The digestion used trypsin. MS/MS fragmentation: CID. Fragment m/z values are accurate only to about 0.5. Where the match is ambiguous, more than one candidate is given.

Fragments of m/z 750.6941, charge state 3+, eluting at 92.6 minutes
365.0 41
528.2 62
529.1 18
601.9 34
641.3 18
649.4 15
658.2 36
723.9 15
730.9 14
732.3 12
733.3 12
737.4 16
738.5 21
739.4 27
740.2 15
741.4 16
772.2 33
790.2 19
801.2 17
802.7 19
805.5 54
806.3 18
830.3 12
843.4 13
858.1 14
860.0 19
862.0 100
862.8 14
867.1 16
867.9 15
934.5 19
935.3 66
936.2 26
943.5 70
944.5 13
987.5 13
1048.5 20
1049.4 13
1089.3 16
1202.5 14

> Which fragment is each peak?
  365.0 y3
  528.2 y4
  641.3 y5
  772.2 y6
  935.3 y7
  1048.5 y8
  738.5 y12²⁺
  802.7 y13²⁺
  867.1 y14²⁺
  1089.3 b10
  1202.5 b11
  601.9 b11²⁺
  658.2 b12²⁺
  805.5 b14²⁺
  862.0 b15²⁺
  943.5 b16²⁺
  649.4 b12-H2O²⁺
  730.9 b13-H2O²⁺
  934.5 b16-H2O²⁺
  529.1 y4 13C
  936.2 y7 13C
  1049.4 y8 13C

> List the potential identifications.
1. ETSSLQEQADILYMLYSMK (prob. 99%)

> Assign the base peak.
m/z 862.0 is labelled b15²⁺, which refers to the first 15 residues (ETSSLQEQADILYML), charge 2+.